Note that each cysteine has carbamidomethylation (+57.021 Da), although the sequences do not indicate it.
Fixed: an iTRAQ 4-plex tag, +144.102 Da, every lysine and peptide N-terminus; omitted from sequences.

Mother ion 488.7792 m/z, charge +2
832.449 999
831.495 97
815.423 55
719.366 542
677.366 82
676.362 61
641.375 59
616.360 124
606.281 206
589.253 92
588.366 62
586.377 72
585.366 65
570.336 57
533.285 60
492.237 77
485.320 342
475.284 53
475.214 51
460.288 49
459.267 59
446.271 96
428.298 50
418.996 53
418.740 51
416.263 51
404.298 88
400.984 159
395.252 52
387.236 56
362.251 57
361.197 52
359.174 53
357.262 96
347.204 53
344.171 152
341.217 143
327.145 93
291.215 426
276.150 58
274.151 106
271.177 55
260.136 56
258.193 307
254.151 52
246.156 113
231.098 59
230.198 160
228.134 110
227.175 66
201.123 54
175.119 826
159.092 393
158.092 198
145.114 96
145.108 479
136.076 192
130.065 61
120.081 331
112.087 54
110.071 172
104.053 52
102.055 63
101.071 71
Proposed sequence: IIGGMWR [0.99]
Modifications: only the fixed ones
Formula: C42[13C]3H73N12[15N]O9S
Calculated monoisotopic mass: 975.5446 Da
Error: -0.8 ppm
Share of listed intensity explained: 47%
Bonds covered: 6 of 6
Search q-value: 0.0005
Source protein: SWI/SNF-related matrix-associated actin-dependent regulator of chromatin subfamily E member 1 (Smarce1, O54941)
Protein positions: 99-105
What each peak is: 175.12 (y1), 361.20 (y2), 492.24 (y3), 606.28 (y5), 719.37 (y6), 258.19 (b1), 428.30 (b3), 485.32 (b4), 616.36 (b5), 158.09 (y1-NH3), 344.17 (y2-NH3), 475.21 (y3-NH3), 589.25 (y5-NH3), 230.20 (a1), 588.37 (a5), 228.13 (internal IGG), 359.17 (internal IGGM), 104.05 (immonium M), 112.09 (immonium R-NH3), 159.09 (immonium W), 145.11 (intact tag)

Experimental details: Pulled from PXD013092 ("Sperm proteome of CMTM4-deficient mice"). The biological material was derived from Mus musculus. Experimental condition: material: sperm; itraq mix: Cmtm4 knockout and wild type. Proteins were subjected to digestion with trypsin. Analysis was carried out on Q Exactive.